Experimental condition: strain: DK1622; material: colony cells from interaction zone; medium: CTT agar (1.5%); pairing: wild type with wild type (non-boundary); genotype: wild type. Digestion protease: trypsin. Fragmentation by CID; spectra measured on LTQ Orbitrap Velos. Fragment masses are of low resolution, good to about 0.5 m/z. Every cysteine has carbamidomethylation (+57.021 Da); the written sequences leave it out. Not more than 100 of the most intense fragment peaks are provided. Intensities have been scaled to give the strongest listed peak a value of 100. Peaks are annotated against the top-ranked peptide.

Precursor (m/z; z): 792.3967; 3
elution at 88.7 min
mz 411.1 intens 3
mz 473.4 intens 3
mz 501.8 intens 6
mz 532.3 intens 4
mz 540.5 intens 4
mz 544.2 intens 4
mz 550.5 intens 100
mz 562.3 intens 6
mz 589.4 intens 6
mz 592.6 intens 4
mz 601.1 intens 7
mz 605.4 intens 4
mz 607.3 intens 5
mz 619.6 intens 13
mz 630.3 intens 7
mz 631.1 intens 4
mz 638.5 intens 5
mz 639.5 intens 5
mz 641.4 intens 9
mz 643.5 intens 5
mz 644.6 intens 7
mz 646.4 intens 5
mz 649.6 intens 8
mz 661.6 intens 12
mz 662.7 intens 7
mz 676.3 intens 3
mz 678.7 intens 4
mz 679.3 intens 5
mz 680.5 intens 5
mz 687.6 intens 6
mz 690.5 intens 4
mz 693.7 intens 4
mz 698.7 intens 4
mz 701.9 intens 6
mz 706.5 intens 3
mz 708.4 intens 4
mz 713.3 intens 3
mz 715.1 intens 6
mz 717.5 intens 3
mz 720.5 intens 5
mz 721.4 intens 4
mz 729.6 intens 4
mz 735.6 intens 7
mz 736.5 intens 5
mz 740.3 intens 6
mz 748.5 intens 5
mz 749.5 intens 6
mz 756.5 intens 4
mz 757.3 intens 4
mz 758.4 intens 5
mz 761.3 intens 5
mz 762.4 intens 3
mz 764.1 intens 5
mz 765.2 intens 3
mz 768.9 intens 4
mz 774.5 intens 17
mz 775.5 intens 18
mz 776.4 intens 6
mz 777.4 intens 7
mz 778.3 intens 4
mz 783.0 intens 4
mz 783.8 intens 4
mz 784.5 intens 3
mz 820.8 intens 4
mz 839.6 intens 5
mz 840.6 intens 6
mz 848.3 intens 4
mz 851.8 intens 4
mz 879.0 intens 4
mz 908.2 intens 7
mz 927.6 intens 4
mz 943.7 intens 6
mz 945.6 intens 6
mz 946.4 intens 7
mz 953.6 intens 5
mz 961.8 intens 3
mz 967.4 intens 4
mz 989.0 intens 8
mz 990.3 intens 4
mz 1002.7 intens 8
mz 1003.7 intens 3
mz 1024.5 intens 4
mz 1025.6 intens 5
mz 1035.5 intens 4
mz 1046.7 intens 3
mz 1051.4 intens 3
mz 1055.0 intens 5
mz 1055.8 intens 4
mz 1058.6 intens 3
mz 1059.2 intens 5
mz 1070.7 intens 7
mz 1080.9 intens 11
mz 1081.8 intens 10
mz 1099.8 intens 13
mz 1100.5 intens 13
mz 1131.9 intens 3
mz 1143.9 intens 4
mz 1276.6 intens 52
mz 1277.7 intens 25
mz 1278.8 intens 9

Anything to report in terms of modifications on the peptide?
Negative.

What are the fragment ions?
619.6 = y5; 690.5 = y6 +A; 1002.7 = y9 +PQS; 1099.8 = y10 +P; 550.5 = y10++; 1080.9 = y19++; 1276.6 = b11; 641.4 = y12-H2O++; 775.5 = y14-H2O++; 649.6 = a6; 1003.7 = y9 iso1; 1277.7 = b11 iso1

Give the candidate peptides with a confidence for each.
ITLAYDMMHVTPPQSAPDFIK
P(correct): 0.99

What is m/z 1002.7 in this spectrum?
Peak m/z 1002.7 -> y9: the last 9 residues (PQSAPDFIK), charge 1+.

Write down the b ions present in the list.
b11.

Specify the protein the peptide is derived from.
FAD/NAD(P)-binding domain-containing protein (MXAN_0181, Q1DFV9), residues 288 to 308.

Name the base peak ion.
The peak at m/z 550.5 belongs to y10++, i.e. the last 10 residues (PPQSAPDFIK), charge 2+.